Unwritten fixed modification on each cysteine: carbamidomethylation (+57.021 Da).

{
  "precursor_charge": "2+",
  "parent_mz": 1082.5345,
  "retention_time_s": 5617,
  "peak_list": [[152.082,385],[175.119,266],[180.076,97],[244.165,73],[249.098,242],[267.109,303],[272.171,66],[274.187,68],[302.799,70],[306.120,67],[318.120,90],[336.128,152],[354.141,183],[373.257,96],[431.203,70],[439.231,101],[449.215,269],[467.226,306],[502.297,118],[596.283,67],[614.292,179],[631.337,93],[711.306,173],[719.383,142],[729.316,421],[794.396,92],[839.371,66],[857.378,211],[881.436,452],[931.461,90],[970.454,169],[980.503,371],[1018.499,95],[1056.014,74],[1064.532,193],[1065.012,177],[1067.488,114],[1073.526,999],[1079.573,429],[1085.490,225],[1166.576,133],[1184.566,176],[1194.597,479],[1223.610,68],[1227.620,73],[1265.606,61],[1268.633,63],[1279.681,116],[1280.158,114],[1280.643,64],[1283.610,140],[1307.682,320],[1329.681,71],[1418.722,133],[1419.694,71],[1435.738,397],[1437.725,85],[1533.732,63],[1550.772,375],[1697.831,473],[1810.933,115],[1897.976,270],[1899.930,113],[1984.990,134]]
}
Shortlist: {"[+42.0106]-HSSIFDQLDVVSYEEVVR": 0.90}
PTMs: acetylation on the N-terminus
Molecular formula: C96H146N24O33
Calculated mass: 2163.0484 Da
Precursor mass error: +2.8 ppm
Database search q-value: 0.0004
Source protein: 55 kDa erythrocyte membrane protein (Mpp1, P70290)
Organism: Mus musculus
Measured neutral mass: 2163.054 Da
Residues whose order the peaks leave open: none
Identified fragments: a(1) at 152.082, y(1) at 175.119, b(1) at 180.076, b(2)-18 at 249.098, b(2) at 267.109, y(2) at 274.187, b(3)-18 at 336.128, b(3) at 354.141, y(3) at 373.257, a(4) at 439.231, b(4)-18 at 449.215, b(4) at 467.226, y(4) at 502.297, b(5)-18 at 596.283, b(5) at 614.292, y(5) at 631.337, b(6)-18 at 711.306, b(6) at 729.316, y(6) at 794.396, b(7)-18 at 839.371, b(7) at 857.378, y(7) at 881.436, b(8) at 970.454, y(8) at 980.503, b(9)-18 at 1067.488, p-18(2+) at 1073.526, y(9) at 1079.573, b(9) at 1085.490, b(10) at 1184.566, y(10) at 1194.597, b(11)-18 at 1265.606, b(11) at 1283.610, y(11) at 1307.682, y(12)-17 at 1418.722, y(12) at 1435.738, b(13) at 1533.732, y(13) at 1550.772, y(14) at 1697.831, y(15) at 1810.933, y(16) at 1897.976, y(17) at 1984.990

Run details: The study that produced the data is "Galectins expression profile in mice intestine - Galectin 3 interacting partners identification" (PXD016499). The sample was sourced from Mus musculus. The sample: strain: C57BL/6; material: jejunum enterocytes. Protease for the digest: trypsin. The technique used to fragment the peptides was HCD.